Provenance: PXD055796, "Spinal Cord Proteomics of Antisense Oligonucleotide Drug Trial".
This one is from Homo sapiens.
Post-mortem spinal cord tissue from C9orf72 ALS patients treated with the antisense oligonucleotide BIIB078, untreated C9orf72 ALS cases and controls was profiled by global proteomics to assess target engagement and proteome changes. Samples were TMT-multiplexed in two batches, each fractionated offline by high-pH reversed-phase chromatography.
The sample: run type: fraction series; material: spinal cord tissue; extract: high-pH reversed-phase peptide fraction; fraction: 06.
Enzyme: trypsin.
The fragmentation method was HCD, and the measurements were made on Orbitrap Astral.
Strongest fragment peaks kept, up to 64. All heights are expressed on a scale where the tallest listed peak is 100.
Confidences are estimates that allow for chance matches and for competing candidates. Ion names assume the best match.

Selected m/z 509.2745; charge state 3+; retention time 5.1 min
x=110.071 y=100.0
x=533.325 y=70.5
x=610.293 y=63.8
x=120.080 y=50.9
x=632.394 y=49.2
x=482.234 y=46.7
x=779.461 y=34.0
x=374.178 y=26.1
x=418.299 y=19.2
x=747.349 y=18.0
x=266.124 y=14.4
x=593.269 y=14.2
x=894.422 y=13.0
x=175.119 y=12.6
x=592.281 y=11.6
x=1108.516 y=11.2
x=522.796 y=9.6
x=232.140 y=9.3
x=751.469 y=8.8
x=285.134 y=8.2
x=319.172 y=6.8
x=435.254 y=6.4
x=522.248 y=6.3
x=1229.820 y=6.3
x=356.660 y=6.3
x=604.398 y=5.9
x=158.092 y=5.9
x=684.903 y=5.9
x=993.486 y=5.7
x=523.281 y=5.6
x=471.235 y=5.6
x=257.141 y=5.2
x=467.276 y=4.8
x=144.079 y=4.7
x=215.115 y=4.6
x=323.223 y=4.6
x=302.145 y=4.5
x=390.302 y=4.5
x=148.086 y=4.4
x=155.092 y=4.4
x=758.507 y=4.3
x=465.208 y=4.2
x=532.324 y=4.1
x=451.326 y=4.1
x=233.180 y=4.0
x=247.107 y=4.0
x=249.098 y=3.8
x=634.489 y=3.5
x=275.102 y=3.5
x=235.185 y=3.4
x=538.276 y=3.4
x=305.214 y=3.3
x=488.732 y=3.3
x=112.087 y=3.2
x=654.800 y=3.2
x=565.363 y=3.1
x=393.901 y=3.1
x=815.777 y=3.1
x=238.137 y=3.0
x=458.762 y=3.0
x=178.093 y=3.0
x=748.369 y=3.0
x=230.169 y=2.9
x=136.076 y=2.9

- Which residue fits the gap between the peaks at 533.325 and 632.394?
  That is a gap of 99.069, so it matches valine (V) (residue mass 99.068).

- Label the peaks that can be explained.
  175.119: y1
232.140: y2
319.172: y3
482.234: y4
610.293: y5
747.349: y6
374.178: y6++
894.422: y7
993.486: y8
1108.516: y9
418.299: b1
533.325: b2
632.394: b3
779.461: b4
458.762: b5++
522.796: b6++
158.092: y1-NH3
215.115: y2-NH3
302.145: y3-NH3
465.208: y4-NH3
592.281: y5-H2O
593.269: y5-NH3
488.732: y8-NH3++
390.302: a1
604.398: a3
751.469: a4
257.141: int. FH-CO
266.124: int. HQ
285.134: int. FH
110.071: imm(H)
112.087: imm(R-NH3)
120.080: imm(F)
136.076: imm(Y)
305.214: tag ion

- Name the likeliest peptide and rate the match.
  (+304.21)-IDVFHQYSGR
Match probability: 0.99

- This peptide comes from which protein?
  Protein S100-B (S100B, P04271), residues 12 to 21.

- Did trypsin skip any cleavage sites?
  None.

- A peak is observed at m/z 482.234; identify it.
  The peak at m/z 482.234 belongs to y4, i.e. the last 4 residues (YSGR), charge 1+.